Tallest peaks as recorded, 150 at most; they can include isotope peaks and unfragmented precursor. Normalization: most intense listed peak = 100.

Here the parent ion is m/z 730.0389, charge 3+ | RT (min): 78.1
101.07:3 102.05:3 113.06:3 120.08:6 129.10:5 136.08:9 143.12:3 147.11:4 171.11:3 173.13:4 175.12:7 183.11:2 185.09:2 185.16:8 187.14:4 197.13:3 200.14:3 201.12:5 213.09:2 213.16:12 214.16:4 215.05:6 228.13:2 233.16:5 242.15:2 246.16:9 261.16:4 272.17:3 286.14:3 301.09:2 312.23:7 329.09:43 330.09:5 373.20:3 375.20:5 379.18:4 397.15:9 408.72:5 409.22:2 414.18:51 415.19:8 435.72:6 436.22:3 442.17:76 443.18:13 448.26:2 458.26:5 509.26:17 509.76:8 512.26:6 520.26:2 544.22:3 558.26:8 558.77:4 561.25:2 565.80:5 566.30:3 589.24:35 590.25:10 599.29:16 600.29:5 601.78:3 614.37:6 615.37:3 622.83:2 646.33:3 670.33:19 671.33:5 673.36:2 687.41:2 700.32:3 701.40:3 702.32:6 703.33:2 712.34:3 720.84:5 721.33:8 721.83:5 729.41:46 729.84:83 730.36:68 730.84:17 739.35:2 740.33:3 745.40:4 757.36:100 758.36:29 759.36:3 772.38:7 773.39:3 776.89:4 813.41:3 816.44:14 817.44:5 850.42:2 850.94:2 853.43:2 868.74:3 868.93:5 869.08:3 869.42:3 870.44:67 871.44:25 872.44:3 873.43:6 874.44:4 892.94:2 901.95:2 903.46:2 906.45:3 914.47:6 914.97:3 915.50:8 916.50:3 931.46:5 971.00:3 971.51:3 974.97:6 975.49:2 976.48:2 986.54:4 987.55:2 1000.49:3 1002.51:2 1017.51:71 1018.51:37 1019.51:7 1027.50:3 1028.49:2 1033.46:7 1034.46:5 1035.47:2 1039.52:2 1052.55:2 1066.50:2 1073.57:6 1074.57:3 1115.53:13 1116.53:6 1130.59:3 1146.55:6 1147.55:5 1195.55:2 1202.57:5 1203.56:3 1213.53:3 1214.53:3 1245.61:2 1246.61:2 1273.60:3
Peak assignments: 816.44 b7+ | 1115.53 y11+ | 558.26 y11++ | 915.50 b8+ | 175.12 y1+ | 1116.53 y11+ isotope | 120.08 imm F | 614.37 y6+ | 1073.57 b10+ | 408.72 b7++ | 931.46 y9+ | 1202.57 y12+ | 817.44 b7+ isotope | 458.26 y4+ | 986.54 b9+ | 745.40 b6+ | 272.17 y2+ | 646.33 b5+ | 701.40 y7+ | 1074.57 b10+ isotope | 615.37 y6+ isotope | 373.20 b6++ | 1273.60 y13+ | 1203.56 y12+ isotope | 916.50 b8+ isotope | 601.78 y12++ | 409.22 b7++ isotope | 987.55 b9+ isotope
Ranked matches: {"DRFNIVAVASPSDDSGVSVPR": 0.90}
Calculated monoisotopic mass: 2187.0920 Da
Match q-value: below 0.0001
Measured neutral mass: 2187.095 Da
Order taken from the database: D1-I5, P11-S12, G16-V17, S18-V19
Looks chimeric with: VLVLC[Carbamidomethyl]TPDAEAAAK/2 at m/z 729.39, with 147.11 y1+ | 213.16 b2+ | 312.23 b3+ | 772.38 y8+ | 873.43 y9+ | 1033.46 y10+ | 1146.55 y11+ | 1245.61 y12+

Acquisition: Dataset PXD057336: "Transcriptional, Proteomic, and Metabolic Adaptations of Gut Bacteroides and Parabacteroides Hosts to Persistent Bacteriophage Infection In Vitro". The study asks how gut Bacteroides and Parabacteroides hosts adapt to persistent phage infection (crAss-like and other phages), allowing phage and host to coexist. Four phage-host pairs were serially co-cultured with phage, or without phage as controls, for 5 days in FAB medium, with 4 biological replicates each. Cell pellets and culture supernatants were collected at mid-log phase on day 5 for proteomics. Cleaved with trypsin. How were the spectra acquired? On Orbitrap Exploris 480, using HCD.